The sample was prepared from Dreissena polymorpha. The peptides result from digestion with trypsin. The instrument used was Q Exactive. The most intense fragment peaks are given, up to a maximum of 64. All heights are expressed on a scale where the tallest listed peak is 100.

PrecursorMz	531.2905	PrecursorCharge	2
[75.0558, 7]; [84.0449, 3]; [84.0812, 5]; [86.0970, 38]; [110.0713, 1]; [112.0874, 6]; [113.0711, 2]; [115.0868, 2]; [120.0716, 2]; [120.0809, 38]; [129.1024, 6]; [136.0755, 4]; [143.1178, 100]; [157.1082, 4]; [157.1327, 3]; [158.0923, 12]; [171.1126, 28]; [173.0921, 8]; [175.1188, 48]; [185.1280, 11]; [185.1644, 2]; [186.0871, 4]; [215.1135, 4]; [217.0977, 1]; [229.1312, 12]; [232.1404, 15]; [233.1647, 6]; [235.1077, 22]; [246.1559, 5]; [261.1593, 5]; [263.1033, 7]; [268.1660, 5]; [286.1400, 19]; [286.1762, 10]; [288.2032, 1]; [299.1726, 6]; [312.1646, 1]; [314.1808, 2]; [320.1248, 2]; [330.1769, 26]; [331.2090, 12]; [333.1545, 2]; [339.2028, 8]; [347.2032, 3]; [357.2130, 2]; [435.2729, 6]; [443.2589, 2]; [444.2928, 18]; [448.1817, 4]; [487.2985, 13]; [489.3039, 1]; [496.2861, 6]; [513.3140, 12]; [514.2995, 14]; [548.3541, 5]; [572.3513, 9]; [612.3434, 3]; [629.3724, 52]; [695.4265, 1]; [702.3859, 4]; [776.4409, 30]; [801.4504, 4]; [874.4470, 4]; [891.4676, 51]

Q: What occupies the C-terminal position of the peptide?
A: Arginine, i.e. R.

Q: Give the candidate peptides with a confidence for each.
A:
  GIDFGQIVGR (confident)

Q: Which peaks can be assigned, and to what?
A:
| m/z | ion |
|---|---|
| 143.12 | a2 |
| 629.37 | y6 |
| 891.47 | y8 |
| 175.12 | y1 |
| 86.10 | imm L/I |
| 120.08 | imm F |
| 776.44 | y7 |
| 171.11 | b2 |
| 235.11 | int(DF-28) |
| 286.14 | b3 |
| 444.29 | y4 |
| 232.14 | y2 |
| 331.21 | y3 |
| 158.09 | y1-17 |
| 572.35 | y5 |
| 263.10 | int(DF) |
| 112.09 | imm R-17 |
| 299.17 | int(GQI) |
| 186.09 | int(GQ) |
| 215.11 | y2-17 |
| 448.18 | int(DFGQ) |
| 874.45 | y8-17 |
| 157.11 | y1-18 |
| 84.04 | imm Q-17 |
| 612.34 | y6-17 |
| 333.15 | int(FGQ) |
| 320.12 | int(DFG) |
| 314.18 | y3-17 |

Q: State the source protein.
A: Sushi, von Willebrand factor type A, EGF and pentraxin domain-containing protein 1 (DPMN_082738, A0A9D3Y9T2), residues 1969 to 1978.